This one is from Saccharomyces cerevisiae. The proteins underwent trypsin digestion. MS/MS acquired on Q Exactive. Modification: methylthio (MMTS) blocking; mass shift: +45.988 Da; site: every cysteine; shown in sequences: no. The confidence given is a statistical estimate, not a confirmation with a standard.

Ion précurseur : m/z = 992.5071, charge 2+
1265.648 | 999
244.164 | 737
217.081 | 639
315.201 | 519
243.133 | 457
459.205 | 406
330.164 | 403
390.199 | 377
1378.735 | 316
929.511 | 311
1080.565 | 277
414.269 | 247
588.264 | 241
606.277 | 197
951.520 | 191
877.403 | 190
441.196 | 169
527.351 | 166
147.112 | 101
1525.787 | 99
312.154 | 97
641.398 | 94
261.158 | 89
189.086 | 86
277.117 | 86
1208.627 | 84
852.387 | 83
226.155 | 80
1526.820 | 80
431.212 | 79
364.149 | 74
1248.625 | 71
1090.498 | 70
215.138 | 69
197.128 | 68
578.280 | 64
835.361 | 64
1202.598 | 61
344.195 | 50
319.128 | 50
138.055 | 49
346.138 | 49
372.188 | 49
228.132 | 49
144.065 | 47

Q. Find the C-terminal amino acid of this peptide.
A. That is lysine (K).

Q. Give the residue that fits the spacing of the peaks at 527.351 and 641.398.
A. The gap is 114.047, which matches asparagine (N), residue mass 114.043.

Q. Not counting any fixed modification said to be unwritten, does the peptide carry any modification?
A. No, none to report.

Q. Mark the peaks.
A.
147.11: y1
189.09: a2
215.14: internal EL-CO
217.08: b2
226.16: y2-H2O
228.13: internal NI
243.13: internal EL
244.16: y2
261.16: internal FL
277.12: internal EF
312.15: b3-H2O
315.20: y3
330.16: b3
372.19: internal LEF-H2O
390.20: internal LEF
414.27: y4
431.21: a4
441.20: b4-H2O
459.21: b4
527.35: y5
578.28: a5
588.26: b5-H2O
606.28: b5
641.40: y6
951.52: y8
1080.57: y9
1208.63: y10
1248.63: y11-NH3
1265.65: y11
1378.74: y12
1525.79: y13

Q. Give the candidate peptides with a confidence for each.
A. SELEFLGQEYFNIVAPK
Estimated confidence: firm, 99%

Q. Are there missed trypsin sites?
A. No site was missed.